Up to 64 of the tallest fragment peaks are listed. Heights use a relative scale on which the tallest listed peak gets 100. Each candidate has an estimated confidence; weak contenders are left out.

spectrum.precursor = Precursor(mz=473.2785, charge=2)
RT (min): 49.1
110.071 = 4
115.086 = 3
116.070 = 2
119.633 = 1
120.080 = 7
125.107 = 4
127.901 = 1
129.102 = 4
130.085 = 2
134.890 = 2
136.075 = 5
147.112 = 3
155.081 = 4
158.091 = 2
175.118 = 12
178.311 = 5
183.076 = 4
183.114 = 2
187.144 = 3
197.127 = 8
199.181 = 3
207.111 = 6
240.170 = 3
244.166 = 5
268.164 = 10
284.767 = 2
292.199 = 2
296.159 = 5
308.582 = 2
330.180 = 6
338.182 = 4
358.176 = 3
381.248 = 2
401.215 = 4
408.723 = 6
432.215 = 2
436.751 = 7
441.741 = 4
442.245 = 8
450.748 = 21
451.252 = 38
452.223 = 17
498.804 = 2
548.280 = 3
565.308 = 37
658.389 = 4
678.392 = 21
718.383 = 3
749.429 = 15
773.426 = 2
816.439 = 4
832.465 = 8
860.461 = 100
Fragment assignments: 175.118 is y1 +R, 338.182 is y2 +Y, 452.223 is y3 +N, 565.308 is y4 +I, 678.392 is y5 +I, 749.429 is y6 +A, 832.465 is y7 +T(-h2o), 197.127 is b2 +LT(-h2o), 268.164 is b3 +A, 381.248 is b4 +I, 158.091 is y1-NH3, 548.280 is y4-NH3, 240.170 is a3, 136.075 is imm. Y
Putative peptide: LT(-h2o)AIINYR
Reliability: fairly confident, 90%
Mods: dehydration on T2
Chemical formula: C44H72N12O11
Calculated mass: 944.5444 Da
Precursor error: -2.0 ppm
Protein: Sm protein B (AAT19DRAFT_9599, A0A2T0A2P0)
Residues the ladder does not order: none

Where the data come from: Species listed for the study: Yarrowia lipolytica and Rhodotorula toruloides. Recorded for this sample: strain: IFO0880; material: cells; method: label-free data-dependent acquisition, Orbitrap Fusion Lumos. Protease for the digest: trypsin. Fragmented by HCD.